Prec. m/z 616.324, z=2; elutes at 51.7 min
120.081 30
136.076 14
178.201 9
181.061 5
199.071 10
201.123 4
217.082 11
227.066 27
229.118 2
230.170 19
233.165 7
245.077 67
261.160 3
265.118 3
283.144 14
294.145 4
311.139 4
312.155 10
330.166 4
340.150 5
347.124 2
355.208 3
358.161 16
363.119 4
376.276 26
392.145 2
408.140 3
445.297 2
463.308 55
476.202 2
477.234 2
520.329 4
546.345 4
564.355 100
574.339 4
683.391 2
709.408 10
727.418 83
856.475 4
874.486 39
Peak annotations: 376.28 y1 +K(+229.16) | 463.31 y2 +S | 564.36 y3 +T | 727.42 y4 +Y | 874.49 y5 +F | 245.08 b2 +ED | 358.16 b3 +I | 445.30 y2-H2O | 546.35 y3-H2O | 709.41 y4-H2O | 355.21 y4-H2O^2 | 856.48 y5-H2O | 227.07 b2-H2O | 340.15 b3-H2O | 217.08 a2 | 330.17 a3 | 201.12 internal DI-CO | 229.12 internal DI | 233.17 internal IF-CO | 261.16 internal IF | 265.12 internal YT | 283.14 internal FY-CO | 311.14 internal FY | 120.08 imm F | 136.08 imm Y | 230.17 cleaved tag
Proposed sequence: EDIFYTSK(+229.16)
Certainty: 99%
Formula: C54[13C]4H87N10[15N]O18
Calculated mass: 1230.6335 Da
Intensity explained: 90%
Cleavages seen: 6 of 7
Observed mass: 1230.633 Da
Residues whose order the peaks leave open: E1-D2

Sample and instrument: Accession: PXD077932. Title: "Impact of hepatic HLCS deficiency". Organism: Mus musculus. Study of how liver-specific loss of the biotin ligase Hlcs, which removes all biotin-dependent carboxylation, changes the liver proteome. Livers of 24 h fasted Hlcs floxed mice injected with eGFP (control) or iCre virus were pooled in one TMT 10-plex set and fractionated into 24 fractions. The sample: run type: fraction series; material: liver; genotype: Hlcs floxed; time: 24 h fasted; tmt mix: eGFP-injected control and iCre-injected Hlcs liver knockout; fraction: 22. Digestion was done with trypsin. Acquisition details: instrument Orbitrap Fusion Lumos, fragmentation HCD.